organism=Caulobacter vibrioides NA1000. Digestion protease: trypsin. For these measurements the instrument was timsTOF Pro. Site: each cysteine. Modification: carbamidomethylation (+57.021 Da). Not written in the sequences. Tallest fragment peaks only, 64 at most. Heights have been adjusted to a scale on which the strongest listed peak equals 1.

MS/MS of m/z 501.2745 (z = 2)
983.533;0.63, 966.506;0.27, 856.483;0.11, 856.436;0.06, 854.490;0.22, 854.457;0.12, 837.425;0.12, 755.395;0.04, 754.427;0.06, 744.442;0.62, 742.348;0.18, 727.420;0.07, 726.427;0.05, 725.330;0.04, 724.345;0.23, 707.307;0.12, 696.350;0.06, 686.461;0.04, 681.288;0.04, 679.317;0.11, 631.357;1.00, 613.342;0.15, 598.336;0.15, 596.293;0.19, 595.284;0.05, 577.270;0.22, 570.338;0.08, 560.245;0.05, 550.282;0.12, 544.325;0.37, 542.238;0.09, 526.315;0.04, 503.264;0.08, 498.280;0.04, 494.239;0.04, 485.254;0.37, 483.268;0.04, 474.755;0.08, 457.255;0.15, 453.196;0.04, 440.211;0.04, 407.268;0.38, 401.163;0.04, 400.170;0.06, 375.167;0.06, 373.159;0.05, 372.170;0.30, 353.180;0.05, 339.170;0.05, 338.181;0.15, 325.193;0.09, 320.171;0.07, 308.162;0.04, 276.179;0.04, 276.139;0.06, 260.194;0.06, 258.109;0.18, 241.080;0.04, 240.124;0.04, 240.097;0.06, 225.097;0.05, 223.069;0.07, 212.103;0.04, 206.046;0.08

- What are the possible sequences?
    EQISHFLK 0.99

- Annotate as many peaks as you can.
  225.097 = int. SH, 240.097 = b2-H2O, 241.080 = b2-NH3, 258.109 = b2, 260.194 = y2, 320.171 = int. ISH-H2O, 338.181 = int. ISH, 353.180 = b3-H2O, 372.170 = int. SHF, 407.268 = y3, 440.211 = b4-H2O, 485.254 = int. ISHF, 526.315 = y4-H2O, 544.325 = y4, 577.270 = b5-H2O, 595.284 = b5, 613.342 = y5-H2O, 631.357 = y5, 724.345 = b6-H2O, 725.330 = b6-NH3, 726.427 = y6-H2O, 727.420 = y6-NH3, 742.348 = b6, 744.442 = y6, 837.425 = b7-H2O, 854.490 = y7-H2O